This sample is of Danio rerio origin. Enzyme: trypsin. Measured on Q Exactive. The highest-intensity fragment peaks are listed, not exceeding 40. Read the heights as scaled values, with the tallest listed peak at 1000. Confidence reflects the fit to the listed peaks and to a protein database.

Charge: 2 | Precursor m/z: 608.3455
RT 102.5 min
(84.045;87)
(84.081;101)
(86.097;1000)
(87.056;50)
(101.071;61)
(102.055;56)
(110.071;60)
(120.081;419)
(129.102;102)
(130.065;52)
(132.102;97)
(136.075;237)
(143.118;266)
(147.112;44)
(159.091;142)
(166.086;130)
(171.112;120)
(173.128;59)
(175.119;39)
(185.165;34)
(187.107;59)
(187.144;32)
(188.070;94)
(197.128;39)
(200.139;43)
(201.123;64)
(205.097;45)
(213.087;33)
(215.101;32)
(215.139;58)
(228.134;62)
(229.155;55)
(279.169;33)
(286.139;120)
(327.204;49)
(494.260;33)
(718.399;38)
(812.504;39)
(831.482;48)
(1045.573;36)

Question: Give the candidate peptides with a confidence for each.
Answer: AVDVITDLLEK, probability 0.99

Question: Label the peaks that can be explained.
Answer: 84.045 imm. E-18 | 84.081 imm. K-17 | 86.097 imm. L/I | 102.055 imm. E | 129.102 y1-18 | 143.118 a2 | 147.112 y1 | 171.112 b2 | 187.107 VD-28 internal | 187.144 IT-28 internal | 197.128 IT-18 internal | 215.101 VD internal | 215.139 IT internal | 286.139 b3 | 718.399 y6 | 831.482 y7 | 1045.573 y9